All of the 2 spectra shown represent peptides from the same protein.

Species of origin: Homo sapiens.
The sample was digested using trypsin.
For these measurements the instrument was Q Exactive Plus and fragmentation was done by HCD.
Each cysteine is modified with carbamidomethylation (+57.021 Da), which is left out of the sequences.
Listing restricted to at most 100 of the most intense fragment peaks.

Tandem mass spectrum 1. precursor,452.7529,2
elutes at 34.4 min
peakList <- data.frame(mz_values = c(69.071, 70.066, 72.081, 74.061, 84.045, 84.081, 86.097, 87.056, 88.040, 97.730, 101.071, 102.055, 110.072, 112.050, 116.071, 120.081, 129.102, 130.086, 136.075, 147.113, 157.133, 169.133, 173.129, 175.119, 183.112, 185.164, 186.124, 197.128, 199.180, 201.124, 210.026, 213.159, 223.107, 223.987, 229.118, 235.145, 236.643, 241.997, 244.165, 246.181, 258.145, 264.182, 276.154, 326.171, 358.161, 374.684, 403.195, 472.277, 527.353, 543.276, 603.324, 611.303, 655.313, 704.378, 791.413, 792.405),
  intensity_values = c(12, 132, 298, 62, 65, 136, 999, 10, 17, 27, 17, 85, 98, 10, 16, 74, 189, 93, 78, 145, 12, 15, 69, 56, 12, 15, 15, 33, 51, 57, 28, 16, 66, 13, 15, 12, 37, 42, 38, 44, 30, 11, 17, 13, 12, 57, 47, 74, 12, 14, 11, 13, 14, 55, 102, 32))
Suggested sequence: ISTEDLVK (prob. 98%)
Peak identities: y1 = 147.113 | y2 = 246.181 | y6 = 704.378 | y7 = 791.413 | b2 = 201.124 | y1-H2O = 129.102 | y1-NH3 = 130.086 | b2-H2O = 183.112 | a2 = 173.129 | internal-LV-CO = 185.164 | internal-LV = 213.159 | internal-DL = 229.118 | internal-EDL = 358.161 | imm(V) = 72.081 | imm(T) = 74.061 | imm(E-H2O) = 84.045 | imm(K-NH3) = 84.081 | imm(L/I) = 86.097 | imm(D) = 88.040 | imm(E) = 102.055

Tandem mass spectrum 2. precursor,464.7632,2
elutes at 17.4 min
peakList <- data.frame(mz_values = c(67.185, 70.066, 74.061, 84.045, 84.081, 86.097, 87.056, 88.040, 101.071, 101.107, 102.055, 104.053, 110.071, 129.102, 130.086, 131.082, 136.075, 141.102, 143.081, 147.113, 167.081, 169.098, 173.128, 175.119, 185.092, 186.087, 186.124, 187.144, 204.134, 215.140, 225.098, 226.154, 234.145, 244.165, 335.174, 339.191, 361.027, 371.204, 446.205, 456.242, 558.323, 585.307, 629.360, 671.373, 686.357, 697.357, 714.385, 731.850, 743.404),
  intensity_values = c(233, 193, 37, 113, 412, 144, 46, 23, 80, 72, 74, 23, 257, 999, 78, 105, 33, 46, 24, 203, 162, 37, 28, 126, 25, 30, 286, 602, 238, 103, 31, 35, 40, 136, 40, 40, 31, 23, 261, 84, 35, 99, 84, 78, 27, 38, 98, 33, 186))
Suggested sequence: GKNALSNPK (prob. 99%)
Peak identities: y1 = 147.113 | y2 = 244.165 | y5 = 558.323 | y6 = 629.360 | y7 = 743.404 | b2 = 186.124 | b4 = 371.204 | y1-H2O = 129.102 | y1-NH3 = 130.086 | y2-H2O = 226.154 | b2-NH3 = 169.098 | imm(P) = 70.066 | imm(K-NH3) = 84.081 | imm(L/I) = 86.097 | imm(N) = 87.056 | imm(K) = 101.107

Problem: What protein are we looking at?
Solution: Dedicator of cytokinesis protein 10 (DOCK10, Q96BY6).